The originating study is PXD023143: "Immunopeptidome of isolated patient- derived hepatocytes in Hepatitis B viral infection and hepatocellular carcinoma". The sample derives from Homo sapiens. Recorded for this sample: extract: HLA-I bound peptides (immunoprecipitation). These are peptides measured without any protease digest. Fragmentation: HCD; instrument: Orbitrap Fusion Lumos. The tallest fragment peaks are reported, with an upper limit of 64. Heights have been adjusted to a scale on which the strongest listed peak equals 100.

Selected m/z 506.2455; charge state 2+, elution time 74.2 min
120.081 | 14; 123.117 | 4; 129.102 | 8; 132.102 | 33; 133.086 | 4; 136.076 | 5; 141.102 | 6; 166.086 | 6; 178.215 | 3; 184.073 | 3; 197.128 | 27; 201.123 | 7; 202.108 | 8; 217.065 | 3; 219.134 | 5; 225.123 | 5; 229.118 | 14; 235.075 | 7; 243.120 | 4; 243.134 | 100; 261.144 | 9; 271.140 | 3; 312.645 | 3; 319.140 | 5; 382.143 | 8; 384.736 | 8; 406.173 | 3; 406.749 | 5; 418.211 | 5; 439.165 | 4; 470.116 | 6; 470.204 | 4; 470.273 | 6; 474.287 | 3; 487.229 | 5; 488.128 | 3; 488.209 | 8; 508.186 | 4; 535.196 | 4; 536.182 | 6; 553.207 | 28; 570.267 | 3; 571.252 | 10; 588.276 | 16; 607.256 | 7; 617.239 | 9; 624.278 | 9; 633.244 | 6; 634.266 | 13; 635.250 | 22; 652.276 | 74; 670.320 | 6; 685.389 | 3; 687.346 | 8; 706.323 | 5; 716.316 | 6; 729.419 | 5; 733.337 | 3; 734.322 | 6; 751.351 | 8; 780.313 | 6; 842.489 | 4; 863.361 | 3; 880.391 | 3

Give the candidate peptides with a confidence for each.
M[Oxidation]SFGNVVEL
Assignment confidence: 99%

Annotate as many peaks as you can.
243.13  y2-H2O
652.28  b6
132.10  y1
553.21  b5
635.25  b6-NH3
588.28  b6-CH4SO
229.12  int(VE)
120.08  immonium F
634.27  b6-H2O
624.28  a6
261.14  y2
751.35  b7
382.14  b3
687.35  b7-CH4SO
235.08  b2
201.12  int(VE-CO)
734.32  b7-NH3
536.18  b5-NH3
418.21  int(FGNV)
319.14  int(FGN)
535.20  b5-H2O
439.17  b4
863.36  b8-NH3
406.17  int(SFGN)
271.14  int(GNV)
733.34  b7-H2O
217.07  b2-H2O
880.39  b8

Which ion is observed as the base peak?
Identity of m/z 243.134: y2-H2O - the last 2 residues (EL), charge 1+ after loss of water.

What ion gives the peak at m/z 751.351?
The peak at m/z 751.351 is the ion b7, which here means the first 7 residues (MSFGNVV), charge 1+.